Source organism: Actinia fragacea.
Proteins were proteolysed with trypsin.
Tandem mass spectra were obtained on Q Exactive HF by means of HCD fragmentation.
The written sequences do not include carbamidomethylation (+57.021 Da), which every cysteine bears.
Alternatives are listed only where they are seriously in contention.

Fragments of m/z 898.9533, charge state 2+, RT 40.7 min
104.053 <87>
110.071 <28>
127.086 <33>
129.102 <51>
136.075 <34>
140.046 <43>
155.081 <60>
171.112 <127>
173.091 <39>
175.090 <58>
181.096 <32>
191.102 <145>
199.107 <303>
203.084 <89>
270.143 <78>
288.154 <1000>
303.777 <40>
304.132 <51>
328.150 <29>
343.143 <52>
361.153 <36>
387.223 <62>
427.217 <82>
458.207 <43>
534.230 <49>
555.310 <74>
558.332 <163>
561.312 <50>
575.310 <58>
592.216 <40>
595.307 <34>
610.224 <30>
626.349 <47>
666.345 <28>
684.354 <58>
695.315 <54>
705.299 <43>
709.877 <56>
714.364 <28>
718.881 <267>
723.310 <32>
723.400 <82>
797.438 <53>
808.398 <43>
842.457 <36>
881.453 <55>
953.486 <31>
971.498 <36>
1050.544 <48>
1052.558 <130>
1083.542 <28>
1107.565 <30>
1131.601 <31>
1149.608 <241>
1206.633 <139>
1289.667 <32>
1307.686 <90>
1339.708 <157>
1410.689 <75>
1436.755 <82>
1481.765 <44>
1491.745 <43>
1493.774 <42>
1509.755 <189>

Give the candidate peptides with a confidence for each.
- MATGPPGTLEKPTEVPTA, probability 99%

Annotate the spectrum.
191.102 is y_2 | 288.154 is y_3 | 387.223 is y_4 | 714.364 is y_7 | 842.457 is y_8 | 971.498 is y_9 | 1339.708 is y_13 | 1436.755 is y_14 | 718.881 is y_14(2+) | 1493.774 is y_15 | 203.084 is b_2 | 304.132 is b_3 | 361.153 is b_4 | 458.207 is b_5 | 1083.542 is b_11 | 1410.689 is b_14 | 1509.755 is b_15 | 173.091 is y_2-H2O | 270.143 is y_3-H2O | 953.486 is y_9-H2O | 709.877 is y_14-H2O(2+) | 343.143 is b_4-H2O | 695.315 is b_8-H2O | 808.398 is b_9-H2O | 1491.745 is b_15-H2O | 175.090 is a_2 | 1481.765 is a_15 | 127.086 is int(GP-CO) | 155.081 is int(GP) | 171.112 is int(PT-CO) | 181.096 is int(PT-H2O) | 199.107 is int(PT) | 328.150 is int(PTE) | 427.217 is int(PTEV) | 595.307 is int(PPGTLE) | 626.349 is int(PGTLEK) | 104.053 is immonium M

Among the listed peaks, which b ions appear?
b2, b3, b4, b5, b11, b14 and b15.